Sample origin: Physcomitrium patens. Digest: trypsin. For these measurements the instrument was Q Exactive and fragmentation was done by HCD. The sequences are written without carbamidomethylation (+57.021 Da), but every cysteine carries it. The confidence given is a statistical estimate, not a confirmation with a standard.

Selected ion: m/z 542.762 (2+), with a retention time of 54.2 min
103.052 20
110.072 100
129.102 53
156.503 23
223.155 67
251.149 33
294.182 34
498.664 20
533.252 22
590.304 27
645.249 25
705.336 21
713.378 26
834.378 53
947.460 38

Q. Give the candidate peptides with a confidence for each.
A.
- HIEDWGTAR (firm)

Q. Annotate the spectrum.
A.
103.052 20 ?
110.072 100 imm H
129.102 53 ?
156.503 23 ?
223.155 67 a2
251.149 33 b2
294.182 34 ?
498.664 20 ?
533.252 22 ?
590.304 27 y5
645.249 25 ?
705.336 21 y6
713.378 26 ?
834.378 53 y7
947.460 38 y8

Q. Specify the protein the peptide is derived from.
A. Uncharacterized protein (PHYPA_020251, A9SZZ3), residues 12 to 20 (other genes whose proteins hold it: 1).

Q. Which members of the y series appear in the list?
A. y5, y6, y7 and y8.